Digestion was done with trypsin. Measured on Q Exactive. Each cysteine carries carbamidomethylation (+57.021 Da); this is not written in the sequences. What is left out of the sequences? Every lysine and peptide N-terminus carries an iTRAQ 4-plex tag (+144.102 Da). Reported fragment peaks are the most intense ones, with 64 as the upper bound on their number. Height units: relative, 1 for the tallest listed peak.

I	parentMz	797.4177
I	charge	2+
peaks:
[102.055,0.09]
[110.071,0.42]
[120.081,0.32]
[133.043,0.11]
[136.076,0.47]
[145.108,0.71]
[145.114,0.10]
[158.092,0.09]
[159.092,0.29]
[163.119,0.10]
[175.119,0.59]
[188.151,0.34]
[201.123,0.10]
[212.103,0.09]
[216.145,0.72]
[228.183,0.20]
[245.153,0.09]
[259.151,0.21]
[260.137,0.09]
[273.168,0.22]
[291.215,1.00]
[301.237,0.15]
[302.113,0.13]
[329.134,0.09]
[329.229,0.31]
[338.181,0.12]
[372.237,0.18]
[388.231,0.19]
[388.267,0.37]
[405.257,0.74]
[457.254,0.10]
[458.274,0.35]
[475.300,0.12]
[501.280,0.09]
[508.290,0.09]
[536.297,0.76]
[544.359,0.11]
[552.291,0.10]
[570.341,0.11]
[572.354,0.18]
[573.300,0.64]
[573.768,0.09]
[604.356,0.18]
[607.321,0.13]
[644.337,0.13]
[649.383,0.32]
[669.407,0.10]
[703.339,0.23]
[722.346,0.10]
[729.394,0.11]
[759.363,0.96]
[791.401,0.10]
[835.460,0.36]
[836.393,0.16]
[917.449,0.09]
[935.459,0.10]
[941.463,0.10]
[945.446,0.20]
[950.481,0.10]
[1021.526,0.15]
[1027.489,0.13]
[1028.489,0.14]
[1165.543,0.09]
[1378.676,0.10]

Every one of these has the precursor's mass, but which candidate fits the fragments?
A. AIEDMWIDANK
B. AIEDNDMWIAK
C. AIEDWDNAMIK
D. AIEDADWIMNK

Option D.

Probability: 90%
Ion assignments: 291.215 [y1 +K], 405.257 [y2 +N], 536.297 [y3 +M], 649.383 [y4 +I], 835.460 [y5 +W], 950.481 [y6 +D], 1021.526 [y7 +A], 1378.676 [y10 +IED], 216.145 [b1 +A], 329.229 [b2 +I], 458.274 [b3 +E], 573.300 [b4 +D], 644.337 [b5 +A], 759.363 [b6 +D], 945.446 [b7 +W], 388.231 [y2-NH3], 188.151 [a1], 301.237 [a2], 917.449 [a7], 302.113 [int. DW], 102.055 [imm E], 159.092 [imm W], 145.108 [tag ion]